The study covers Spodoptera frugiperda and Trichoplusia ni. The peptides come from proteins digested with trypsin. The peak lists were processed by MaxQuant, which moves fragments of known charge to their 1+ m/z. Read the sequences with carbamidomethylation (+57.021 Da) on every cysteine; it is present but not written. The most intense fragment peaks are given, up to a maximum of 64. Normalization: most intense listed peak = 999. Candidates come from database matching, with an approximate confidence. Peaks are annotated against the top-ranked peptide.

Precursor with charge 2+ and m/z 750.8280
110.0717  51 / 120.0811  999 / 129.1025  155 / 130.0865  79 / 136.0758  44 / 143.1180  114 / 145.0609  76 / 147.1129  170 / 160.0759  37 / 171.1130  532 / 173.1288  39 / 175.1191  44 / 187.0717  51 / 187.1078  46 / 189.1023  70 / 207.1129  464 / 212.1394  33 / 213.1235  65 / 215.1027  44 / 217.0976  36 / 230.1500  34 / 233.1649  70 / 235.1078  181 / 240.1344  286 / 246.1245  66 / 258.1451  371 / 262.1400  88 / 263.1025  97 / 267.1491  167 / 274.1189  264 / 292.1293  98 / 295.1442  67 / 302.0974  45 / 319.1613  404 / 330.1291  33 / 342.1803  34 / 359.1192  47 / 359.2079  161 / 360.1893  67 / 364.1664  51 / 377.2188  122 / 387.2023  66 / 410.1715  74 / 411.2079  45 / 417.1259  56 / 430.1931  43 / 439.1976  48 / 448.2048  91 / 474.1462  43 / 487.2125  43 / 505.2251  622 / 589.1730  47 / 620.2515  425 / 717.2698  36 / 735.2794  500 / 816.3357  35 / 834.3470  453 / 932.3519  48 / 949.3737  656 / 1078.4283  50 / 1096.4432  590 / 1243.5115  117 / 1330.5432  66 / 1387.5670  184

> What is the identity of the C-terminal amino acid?
K, lysine.

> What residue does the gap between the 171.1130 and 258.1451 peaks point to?
Gap of 87.0321 observed, consistent with residue mass 87.0320 for serine (S).

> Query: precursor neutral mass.
1499.641 Da, calculated as (m/z − 1.00728) × 2.

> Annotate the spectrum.
y_1 +K = 147.1129, y_2 +D = 262.1400, y_3 +G = 319.1613, y_4 +E = 448.2048, y_5 +G = 505.2251, y_6 +D = 620.2515, y_7 +D = 735.2794, y_8 +V = 834.3470, y_9 +D = 949.3737, y_10 +F = 1096.4432, y_11 +F = 1243.5115, y_12 +S = 1330.5432, y_13 +G = 1387.5670, b_2 +IG = 171.1130, b_3 +S = 258.1451, y_1-18 = 129.1025, y_1-17 = 130.0865, y_4-18 = 430.1931, y_5-18 = 487.2125, y_7-18 = 717.2698, y_8-18 = 816.3357, y_9-17 = 932.3519, y_10-18 = 1078.4283, b_3-18 = 240.1344, b_4-18 = 387.2023, a_2 = 143.1180, a_3 = 230.1500, internal GS = 145.0609, internal GE = 187.0717, internal DV-28 = 187.1078, internal SF-28 = 207.1129, internal DV = 215.1027, internal SF-18 = 217.0976, internal SF = 235.1078, internal FD = 263.1025, internal FF-28 = 267.1491, internal GSF-18 = 274.1189, internal GSF = 292.1293, internal FF = 295.1442, internal DGE = 302.0974, internal DVD = 330.1291, internal DGEG = 359.1192, internal FFD = 410.1715, internal DDGE = 417.1259, internal GSFF = 439.1976, immonium F = 120.0811

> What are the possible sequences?
1) IGSFFDVDDGEGDK | 0.99